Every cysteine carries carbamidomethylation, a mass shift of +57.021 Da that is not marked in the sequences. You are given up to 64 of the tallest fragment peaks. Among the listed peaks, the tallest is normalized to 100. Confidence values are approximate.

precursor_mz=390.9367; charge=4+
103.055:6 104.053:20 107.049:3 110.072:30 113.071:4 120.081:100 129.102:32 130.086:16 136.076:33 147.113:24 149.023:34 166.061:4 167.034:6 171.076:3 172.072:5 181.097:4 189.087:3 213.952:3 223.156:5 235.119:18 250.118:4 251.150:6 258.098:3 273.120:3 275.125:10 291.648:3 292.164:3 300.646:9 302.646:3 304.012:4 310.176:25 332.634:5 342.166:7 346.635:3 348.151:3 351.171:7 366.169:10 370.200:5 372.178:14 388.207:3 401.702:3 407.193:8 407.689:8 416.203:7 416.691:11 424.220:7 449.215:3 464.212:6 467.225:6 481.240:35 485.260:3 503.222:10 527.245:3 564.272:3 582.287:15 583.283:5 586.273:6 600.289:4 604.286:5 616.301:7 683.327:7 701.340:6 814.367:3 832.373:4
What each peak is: Imm-M (104.053), Imm-H (110.072), Imm-F (120.081), y1-18 (129.102), y1-17 (130.086), Imm-Y (136.076), y1 (147.113), GN internal (172.072), HI-28 internal (223.156), PH internal (235.119), HI internal (251.150), TGN internal (273.120), HH internal (275.125), y5^2 (291.648), y2-18 (292.164), y2 (310.176), b3-18 (348.151), b6^2 (366.169), PHH internal (372.178), HHI internal (388.207), y3-17 (407.193), b7-18^2 (407.689), b7^2 (416.691), y3 (424.220), y4-17 (464.212), HIN(deam)T internal (467.225), y4 (481.240), PHHI internal (485.260), b4 (503.222), y5-18 (564.272), y5 (582.287), PHHIN(deam) internal (600.289), b5 (616.301), PHHIN(deam)T internal (701.340), b7-18 (814.367), b7 (832.373)
Candidates: {"MPHHIN(deam)TFTGNYK": 0.98}
Modifications: deamidation on N6; Molecular formula: C70H101N19O20S; Calculated mass: 1559.7191 Da; Precursor error: -0.9 ppm; Intensity explained: 76%; Cleavages seen: 9 of 12; Precursor neutral mass: 1559.718 Da; Stretches of unproven order: M1-H4

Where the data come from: Biological source: Helicobacter cinaedi CCUG 18818 = ATCC BAA-847. Sample conditions: strain: ATCC BAA-847. Digest: trypsin. Instrument = Q Exactive HF.